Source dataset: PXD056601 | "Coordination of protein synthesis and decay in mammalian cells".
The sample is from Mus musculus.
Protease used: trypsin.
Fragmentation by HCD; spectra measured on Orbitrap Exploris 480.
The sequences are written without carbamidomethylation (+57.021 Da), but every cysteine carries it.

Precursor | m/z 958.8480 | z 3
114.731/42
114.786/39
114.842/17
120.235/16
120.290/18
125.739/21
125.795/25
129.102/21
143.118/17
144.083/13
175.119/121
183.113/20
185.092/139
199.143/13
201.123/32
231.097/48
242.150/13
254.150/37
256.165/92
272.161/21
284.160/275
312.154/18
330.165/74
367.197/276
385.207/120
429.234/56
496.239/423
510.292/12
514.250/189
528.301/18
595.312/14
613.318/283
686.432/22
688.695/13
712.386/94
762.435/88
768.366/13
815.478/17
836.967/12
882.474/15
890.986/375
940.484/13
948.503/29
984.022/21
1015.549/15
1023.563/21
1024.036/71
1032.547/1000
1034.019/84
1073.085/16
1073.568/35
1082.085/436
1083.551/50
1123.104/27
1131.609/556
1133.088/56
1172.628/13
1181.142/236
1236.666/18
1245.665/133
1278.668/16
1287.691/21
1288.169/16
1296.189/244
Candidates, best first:
  [Acetyl]-AAVTEVVVPADGAEARPLAAEELAAQKR: secure, 99%
Calculated monoisotopic mass: 2873.5247 Da
Mass error: -0.9 ppm
Intensity explained: 91%
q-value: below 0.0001
Taxon: Mus musculus
Observed mass: 2873.522 Da
What each peak is:
  175.119 y1
  183.113 VT-H2O internal
  185.092 b2
  199.143 VV internal
  201.123 VT internal
  231.097 TE internal
  254.150 AVT-H2O internal
  256.165 a3
  272.161 AVT internal
  284.160 b3
  312.154 VTE-H2O internal
  330.165 VTE internal
  367.197 b4-H2O
  385.207 b4
  429.234 VTEV internal
  496.239 b5-H2O
  514.250 b5
  595.312 b6-H2O
  613.318 b6
  686.432 y6
  712.386 b7
  762.435 y14++
  815.478 y7
  882.474 y17-NH3++
  890.986 y17++
  948.503 y18++
  984.022 y19++
  1015.549 y9
  1024.036 y20-NH3++
  1032.547 y20++
  1073.568 y21-NH3++
  1082.085 y21++
  1123.104 y22-NH3++
  1131.609 y22++
  1172.628 y23-NH3++
  1181.142 y23++
  1236.666 y24-H2O++
  1245.665 y24++
  1287.691 y25-NH3++
  1296.189 y25++